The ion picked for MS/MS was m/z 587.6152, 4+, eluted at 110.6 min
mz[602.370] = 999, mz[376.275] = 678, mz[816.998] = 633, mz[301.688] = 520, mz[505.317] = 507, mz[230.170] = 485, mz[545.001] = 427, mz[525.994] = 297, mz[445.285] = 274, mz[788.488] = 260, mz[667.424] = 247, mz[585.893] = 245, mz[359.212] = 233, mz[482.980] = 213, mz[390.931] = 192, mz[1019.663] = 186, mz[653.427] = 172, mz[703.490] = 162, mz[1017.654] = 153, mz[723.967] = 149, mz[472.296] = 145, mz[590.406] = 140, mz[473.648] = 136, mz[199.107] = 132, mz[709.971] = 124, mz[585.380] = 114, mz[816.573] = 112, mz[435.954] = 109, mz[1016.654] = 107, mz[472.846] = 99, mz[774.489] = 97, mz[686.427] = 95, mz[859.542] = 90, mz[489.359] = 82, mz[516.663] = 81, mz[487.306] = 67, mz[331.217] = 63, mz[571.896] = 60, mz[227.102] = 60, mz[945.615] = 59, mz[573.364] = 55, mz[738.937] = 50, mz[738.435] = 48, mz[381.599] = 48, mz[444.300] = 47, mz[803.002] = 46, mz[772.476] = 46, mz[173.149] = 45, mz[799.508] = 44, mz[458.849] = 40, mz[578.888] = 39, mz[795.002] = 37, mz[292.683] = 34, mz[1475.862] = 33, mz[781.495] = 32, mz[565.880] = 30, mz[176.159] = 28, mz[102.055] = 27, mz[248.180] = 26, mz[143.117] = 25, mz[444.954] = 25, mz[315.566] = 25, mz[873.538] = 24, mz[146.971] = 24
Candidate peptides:
#1 (tmt)-K(tmt)K(tmt)PEYLEGLPEK(tmt) (prob. 99%)
Modified residues: a TMT 6/10/11-plex tag on the N-terminus, a TMT 6/10/11-plex tag on K1, a TMT 6/10/11-plex tag on K2 and a TMT 6/10/11-plex tag on K12
Elemental formula: C98[13C]16H187N19[15N]4O28
Calculated monoisotopic mass: 2346.4334 Da
Precursor error: -0.7 ppm
Neutral mass: 2346.432 Da
Residues whose order the peaks leave open: K1-K2, P3-E4
Fragment ions: 376.28 y1, 505.32 y2, 602.37 y3, 301.69 y3^2, 772.48 y5, 472.85 b2^2, 315.57 b2^3, 585.89 b4^2, 390.93 b4^3, 667.42 b5^2, 445.29 b5^3, 723.97 b6^2, 482.98 b6^3, 788.49 b7^2, 525.99 b7^3, 817.00 b8^2, 545.00 b8^3, 873.54 b9^2, 487.31 y2-H2O, 292.68 y3-H2O^2, 199.11 int PE-CO, 227.10 int PE, 102.06 imm(E), 230.17 intact tag

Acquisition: The sample was prepared from Mus musculus. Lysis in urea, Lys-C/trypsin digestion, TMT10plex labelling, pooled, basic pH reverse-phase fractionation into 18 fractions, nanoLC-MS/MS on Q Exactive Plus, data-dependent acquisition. Sample conditions: material: primary lung fibroblasts; tmt channels: control, hypoosmotic, hyperosmotic, low temperature, high temperature (duplicates) mixed in one run. The peptides result from digestion with trypsin. Fragmentation: HCD.